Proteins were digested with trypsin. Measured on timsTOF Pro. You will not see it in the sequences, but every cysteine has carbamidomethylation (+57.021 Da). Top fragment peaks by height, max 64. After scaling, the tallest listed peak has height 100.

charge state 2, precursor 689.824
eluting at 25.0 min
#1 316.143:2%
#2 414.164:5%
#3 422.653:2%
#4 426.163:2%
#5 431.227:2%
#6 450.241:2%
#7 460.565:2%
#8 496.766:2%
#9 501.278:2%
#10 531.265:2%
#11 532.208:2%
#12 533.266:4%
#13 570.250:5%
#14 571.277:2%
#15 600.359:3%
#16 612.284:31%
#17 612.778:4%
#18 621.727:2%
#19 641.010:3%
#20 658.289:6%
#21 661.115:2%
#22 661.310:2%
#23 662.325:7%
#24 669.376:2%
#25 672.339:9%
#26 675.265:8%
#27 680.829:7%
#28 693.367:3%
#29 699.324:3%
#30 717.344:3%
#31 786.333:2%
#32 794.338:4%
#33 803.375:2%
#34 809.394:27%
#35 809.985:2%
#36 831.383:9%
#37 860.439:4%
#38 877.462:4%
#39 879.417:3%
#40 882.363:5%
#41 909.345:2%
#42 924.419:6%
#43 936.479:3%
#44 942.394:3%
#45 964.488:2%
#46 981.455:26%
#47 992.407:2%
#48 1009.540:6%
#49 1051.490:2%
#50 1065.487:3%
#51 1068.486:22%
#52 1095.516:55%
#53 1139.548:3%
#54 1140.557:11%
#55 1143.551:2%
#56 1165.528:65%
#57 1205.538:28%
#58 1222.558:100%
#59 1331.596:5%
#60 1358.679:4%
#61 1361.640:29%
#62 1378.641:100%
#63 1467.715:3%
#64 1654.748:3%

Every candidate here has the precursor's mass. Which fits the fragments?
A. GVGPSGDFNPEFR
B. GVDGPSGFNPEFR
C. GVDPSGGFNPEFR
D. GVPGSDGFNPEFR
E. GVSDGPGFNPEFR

The answer is A. Matches among the b and y ions: 9 for A, 5 for B, 5 for C, 7 for D and 5 for E.

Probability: 99%
Matched peaks:
y11	1222.558
precursor	1378.641
y10	1165.528
y11-NH3	1205.538
y6	809.394
y8	981.455
y9	1068.486
y5	662.325
precursor-H2O 2+	680.829
y7	924.419
b7	570.250
y4-NH3	531.265
y12 2+	661.310